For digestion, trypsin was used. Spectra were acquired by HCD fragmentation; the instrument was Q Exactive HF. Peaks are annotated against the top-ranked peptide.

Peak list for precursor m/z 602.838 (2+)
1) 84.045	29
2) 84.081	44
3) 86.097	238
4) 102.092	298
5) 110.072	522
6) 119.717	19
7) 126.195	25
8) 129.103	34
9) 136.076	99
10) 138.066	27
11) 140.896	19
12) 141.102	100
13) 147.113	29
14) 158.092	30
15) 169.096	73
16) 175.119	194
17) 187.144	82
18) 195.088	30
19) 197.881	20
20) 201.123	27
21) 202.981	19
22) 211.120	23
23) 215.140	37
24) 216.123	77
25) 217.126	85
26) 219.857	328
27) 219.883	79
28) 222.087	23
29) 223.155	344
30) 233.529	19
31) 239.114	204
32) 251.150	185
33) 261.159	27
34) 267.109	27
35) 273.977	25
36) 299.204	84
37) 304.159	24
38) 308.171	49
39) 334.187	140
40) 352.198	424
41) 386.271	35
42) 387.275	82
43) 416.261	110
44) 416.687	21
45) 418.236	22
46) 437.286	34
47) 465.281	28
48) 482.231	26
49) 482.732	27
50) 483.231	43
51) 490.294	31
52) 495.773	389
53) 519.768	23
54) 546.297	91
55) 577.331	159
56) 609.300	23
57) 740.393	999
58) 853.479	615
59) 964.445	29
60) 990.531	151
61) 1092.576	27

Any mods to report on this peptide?
No, nothing to report.

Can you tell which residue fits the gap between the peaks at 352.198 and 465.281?
The gap is 113.083, which matches leucine or isoleucine (L/I), residue mass 113.084.

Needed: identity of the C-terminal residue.
R, that is, arginine.

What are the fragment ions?
  175.119 y_1 +R
  490.294 y_4 +TTL
  577.331 y_5 +S
  740.393 y_6 +Y
  853.479 y_7 +I
  990.531 y_8 +H
  495.773 y_8++
  546.297 y_9++ +T
  215.140 b_2 +IT
  352.198 b_3 +H
  465.281 b_4 +I
  158.092 y_1-NH3
  418.236 y_7-H2O++
  334.187 b_3-H2O
  187.144 a_2
  437.286 a_4
  211.120 int. TH-CO
  223.155 int. HI-CO
  239.114 int. TH
  251.150 int. HI
  86.097 imm L/I
  110.072 imm H
  136.076 imm Y

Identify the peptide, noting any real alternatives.
1. ITHIYSTTLR, near certain, 99%

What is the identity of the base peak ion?
m/z 740.393 is due to y_6, that is, the last 6 residues (YSTTLR), charge 1+.

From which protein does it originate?
Calcium-transporting ATPase sarcoplasmic/endoplasmic reticulum type (SERCA, P22700), residues 165 to 174.